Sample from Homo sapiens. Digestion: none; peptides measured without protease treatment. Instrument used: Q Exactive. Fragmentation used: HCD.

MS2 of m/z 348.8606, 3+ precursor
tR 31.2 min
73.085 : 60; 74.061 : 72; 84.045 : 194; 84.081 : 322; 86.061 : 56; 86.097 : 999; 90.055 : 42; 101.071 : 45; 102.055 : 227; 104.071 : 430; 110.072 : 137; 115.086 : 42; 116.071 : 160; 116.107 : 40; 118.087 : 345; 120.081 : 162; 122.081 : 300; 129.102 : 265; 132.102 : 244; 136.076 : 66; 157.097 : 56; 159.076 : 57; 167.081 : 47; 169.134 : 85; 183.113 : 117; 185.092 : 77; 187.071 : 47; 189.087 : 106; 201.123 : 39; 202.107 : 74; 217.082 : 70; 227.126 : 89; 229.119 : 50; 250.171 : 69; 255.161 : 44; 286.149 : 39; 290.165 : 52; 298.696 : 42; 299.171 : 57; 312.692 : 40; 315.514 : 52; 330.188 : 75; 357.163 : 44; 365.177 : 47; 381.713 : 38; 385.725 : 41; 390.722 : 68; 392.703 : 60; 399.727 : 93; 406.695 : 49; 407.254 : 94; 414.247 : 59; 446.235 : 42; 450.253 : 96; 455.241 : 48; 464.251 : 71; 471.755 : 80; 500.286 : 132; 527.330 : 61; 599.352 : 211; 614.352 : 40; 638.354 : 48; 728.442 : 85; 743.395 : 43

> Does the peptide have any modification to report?
None.

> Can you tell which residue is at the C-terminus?
The residue is valine (V).

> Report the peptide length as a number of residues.
It has 9 residues.

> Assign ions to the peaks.
86.097 (imm. L/I), 118.087 (y1), 84.081 (imm. K-NH3), 102.055 (imm. E), 84.045 (imm. E-H2O), 399.727 (b7²⁺), 464.251 (b8²⁺), 390.722 (b7-H2O²⁺), 527.330 (b4), 414.247 (b3), 229.119 (y2-H2O), 455.241 (b8-H2O²⁺), 255.161 (b4-H2O²⁺), 312.692 (b5²⁺), 286.149 (b2)

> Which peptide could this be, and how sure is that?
{"REKLPSSEV": 0.99}

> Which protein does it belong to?
TRAF-interacting protein with FHA domain-containing protein A (TIFA, Q96CG3), residues 38 to 46.

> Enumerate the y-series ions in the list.
y1.

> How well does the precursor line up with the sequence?
Error -1.1 ppm vs. calculated m/z 348.8610.